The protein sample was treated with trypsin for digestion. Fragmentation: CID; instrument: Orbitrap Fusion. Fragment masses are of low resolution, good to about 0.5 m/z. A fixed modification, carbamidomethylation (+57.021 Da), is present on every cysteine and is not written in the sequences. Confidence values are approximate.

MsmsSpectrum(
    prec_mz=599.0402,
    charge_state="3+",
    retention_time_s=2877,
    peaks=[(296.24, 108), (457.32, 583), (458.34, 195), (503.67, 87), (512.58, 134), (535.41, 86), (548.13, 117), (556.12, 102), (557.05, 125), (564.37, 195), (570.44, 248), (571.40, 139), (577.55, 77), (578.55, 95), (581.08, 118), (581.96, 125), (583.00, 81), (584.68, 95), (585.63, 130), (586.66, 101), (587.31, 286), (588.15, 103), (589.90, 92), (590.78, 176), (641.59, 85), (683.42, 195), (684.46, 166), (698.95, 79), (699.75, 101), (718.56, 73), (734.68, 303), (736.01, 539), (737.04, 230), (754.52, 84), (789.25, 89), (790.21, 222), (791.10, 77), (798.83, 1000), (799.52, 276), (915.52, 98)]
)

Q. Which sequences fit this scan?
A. AKQADIVITTALIPGRK
Est. probability: 99%

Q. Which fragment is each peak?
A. y15²⁺ 798.83, y4 457.32, y14²⁺ 734.68, y5 570.44, y4 iso1 458.34, y6 683.42, b11²⁺ 557.05, y10²⁺ 535.41, y12²⁺ 641.59, y7 754.52, y13²⁺ 698.95, b14²⁺ 718.56

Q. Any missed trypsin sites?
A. No cut occurred after K2 and R16, so the count is 2.

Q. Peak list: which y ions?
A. y4, y5, y6, y7, y10, y12, y13, y14 and y15.

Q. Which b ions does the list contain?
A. b11 and b14.